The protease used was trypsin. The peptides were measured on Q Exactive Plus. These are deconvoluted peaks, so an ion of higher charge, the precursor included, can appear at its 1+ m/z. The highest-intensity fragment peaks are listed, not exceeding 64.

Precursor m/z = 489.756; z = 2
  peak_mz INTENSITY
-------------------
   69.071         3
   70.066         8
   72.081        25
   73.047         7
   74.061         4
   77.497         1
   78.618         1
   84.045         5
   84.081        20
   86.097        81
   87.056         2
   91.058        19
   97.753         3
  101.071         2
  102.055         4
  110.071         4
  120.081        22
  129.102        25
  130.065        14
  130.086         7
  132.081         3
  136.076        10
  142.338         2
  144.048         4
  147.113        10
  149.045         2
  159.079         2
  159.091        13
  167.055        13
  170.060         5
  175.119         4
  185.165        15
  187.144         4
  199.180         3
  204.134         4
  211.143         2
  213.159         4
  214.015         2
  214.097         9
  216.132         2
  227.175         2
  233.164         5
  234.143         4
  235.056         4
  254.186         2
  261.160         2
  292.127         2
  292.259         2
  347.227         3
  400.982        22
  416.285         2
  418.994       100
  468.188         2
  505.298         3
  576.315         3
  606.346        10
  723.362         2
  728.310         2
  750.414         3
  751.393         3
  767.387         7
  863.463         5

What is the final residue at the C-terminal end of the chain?
K, that is, lysine.

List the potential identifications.
WWTGTLSK
Chance of being right: 98%

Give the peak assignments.
74.061: immonium T
84.081: immonium K-17
86.097: immonium L/I
129.102: y1-18
130.086: y1-17
147.113: y1
159.091: immonium W
216.132: y2-18
234.143: y2
347.227: y3
505.298: y5
606.346: y6

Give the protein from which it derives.
Mannan endo-1,4-beta-mannosidase (SAMN05444388_102531, A0A1M5JH63), residues 311 to 318.